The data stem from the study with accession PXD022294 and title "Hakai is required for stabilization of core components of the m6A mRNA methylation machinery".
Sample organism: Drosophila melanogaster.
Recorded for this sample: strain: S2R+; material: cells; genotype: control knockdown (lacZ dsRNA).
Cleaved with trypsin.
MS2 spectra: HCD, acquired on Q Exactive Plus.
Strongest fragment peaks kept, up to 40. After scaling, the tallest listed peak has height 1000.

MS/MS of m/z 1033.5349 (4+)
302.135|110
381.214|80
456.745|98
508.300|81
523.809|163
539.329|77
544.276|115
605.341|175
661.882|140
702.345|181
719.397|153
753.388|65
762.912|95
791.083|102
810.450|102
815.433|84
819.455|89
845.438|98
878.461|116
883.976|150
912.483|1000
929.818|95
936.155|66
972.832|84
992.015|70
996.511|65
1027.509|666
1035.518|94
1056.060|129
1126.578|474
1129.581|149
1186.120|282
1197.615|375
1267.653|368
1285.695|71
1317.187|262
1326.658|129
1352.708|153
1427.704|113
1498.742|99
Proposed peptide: TLRHPSILQYLDSLETDKM[+15.9949]LYVATEAVDPLGTYFSK [near certain, 99%]
Modified residues: oxidation on M19
Molecular formula: C187H292N44O59S
Theoretical neutral mass: 4130.0922 Da
Cleavages seen: 23 of 35
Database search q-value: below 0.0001
Source protein: N-terminal kinase-like protein (yata, Q9VAH7)
Protein positions: 71-106
Species: Drosophila melanogaster
Peak identities: y3 (381.214) | y4 (544.276) | y6 (702.345) | y7 (815.433) | y8 (912.483) | y8^2 (456.745) | y9 (1027.509) | y10 (1126.578) | y11 (1197.615) | y12 (1326.658) | y13 (1427.704) | y14 (1498.742) | b4 (508.300) | b9^2 (523.809) | b11^2 (661.882) | b12^2 (719.397) | b13^2 (762.912) | b14^2 (819.455) | b15^2 (883.976) | b17^2 (992.015) | b18^2 (1056.060) | b19^2 (1129.581) | b19^3 (753.388) | b20^2 (1186.120) | b20^3 (791.083) | b21^2 (1267.653) | b21^3 (845.438) | b22^2 (1317.187) | b22^3 (878.461) | b23^2 (1352.708) | b14-H2O^2 (810.450) | int(ATE) (302.135)